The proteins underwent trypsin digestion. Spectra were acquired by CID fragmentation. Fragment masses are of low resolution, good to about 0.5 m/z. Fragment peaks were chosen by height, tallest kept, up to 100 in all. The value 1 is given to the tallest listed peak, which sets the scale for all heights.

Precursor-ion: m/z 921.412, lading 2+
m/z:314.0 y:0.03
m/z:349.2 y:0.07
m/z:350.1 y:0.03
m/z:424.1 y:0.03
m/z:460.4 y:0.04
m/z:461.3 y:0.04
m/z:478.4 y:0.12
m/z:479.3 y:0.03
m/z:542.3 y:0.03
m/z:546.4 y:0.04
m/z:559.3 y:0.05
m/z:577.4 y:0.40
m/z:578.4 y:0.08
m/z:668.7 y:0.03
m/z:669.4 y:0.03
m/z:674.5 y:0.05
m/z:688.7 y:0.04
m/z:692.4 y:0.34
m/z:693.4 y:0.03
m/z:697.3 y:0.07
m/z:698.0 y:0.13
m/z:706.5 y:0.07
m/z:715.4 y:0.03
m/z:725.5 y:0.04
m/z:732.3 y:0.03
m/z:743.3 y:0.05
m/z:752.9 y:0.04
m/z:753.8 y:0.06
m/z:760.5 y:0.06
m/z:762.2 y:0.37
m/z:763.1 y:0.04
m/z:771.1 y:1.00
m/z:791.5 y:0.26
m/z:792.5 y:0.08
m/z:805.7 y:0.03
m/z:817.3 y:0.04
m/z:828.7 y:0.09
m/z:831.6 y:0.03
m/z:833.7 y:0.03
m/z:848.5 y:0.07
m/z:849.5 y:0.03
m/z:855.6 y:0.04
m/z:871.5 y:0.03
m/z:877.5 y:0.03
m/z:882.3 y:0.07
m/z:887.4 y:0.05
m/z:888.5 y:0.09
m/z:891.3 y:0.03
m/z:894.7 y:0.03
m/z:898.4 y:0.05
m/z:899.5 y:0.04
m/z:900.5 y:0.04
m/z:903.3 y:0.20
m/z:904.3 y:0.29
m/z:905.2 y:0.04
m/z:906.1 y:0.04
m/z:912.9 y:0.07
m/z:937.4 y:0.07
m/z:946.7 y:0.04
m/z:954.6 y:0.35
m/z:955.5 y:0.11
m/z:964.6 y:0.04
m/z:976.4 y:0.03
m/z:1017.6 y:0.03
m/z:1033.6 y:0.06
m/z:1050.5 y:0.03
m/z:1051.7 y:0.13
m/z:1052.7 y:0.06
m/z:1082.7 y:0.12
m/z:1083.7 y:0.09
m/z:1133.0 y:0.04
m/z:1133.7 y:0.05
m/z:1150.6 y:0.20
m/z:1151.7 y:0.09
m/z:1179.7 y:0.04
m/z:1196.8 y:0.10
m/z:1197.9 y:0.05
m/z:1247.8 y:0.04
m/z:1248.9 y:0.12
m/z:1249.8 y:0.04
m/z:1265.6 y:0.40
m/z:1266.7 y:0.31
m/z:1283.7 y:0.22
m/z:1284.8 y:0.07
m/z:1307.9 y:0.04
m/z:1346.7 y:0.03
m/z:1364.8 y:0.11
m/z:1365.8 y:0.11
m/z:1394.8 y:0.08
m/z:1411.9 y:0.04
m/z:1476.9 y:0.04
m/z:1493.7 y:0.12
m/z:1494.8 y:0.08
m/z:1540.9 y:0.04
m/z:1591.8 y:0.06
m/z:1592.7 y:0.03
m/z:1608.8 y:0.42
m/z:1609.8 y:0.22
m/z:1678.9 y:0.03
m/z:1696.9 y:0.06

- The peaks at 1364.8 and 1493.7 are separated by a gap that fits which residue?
  Peak-to-peak difference 128.9; matches glutamate (E), residue mass 129.0.

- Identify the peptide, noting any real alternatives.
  {"WDEQSNKYVDVEDSK": "near certain"}

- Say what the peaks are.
  - y3, 349.2
- y4-H2O, 460.4
- y4, 478.4
- y4 iso1, 479.3
- b4-NH3, 542.3
- y5, 577.4
- y5 iso1, 578.4
- y6, 692.4
- y6 iso1, 693.4
- y12++, 706.5
- a6, 732.3
- b6-NH3, 743.3
- b6, 760.5
- y13-H2O++, 762.2
- y13++, 771.1
- y7, 791.5
- y7 iso1, 792.5
- y14++, 828.7
- b7-NH3, 871.5
- b7, 888.5
- y8, 954.6
- y8 iso1, 955.5
- b8-H2O, 1033.6
- b8, 1051.7
- b8 iso1, 1052.7
- y9, 1082.7
- y9 iso1, 1083.7
- b9, 1150.6
- b9 iso1, 1151.7
- y10-NH3, 1179.7
- y10, 1196.8
- y10 iso1, 1197.9
- b10, 1265.6
- b10 iso1, 1266.7
- y11, 1283.7
- y11 iso1, 1284.8
- b11-H2O, 1346.7
- b11, 1364.8
- b11 iso1, 1365.8
- y12-NH3, 1394.8
- b12, 1493.7
- b12 iso1, 1494.8
- y13, 1540.9
- b13-NH3, 1591.8
- b13-NH3 iso1, 1592.7
- b13, 1608.8
- b13 iso1, 1609.8

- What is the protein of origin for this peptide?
  Listeria/Bacterioides repeat-containing protein (SAMN02745229_03511, A0A1M6DFM6, Butyrivibrio fibrisolvens), residues 1370 to 1384.

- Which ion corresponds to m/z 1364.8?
  Identity of m/z 1364.8: b11 - the first 11 residues (WDEQSNKYVDV), charge 1+.

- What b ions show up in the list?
  b6, b7, b8, b9, b10, b11, b12 and b13.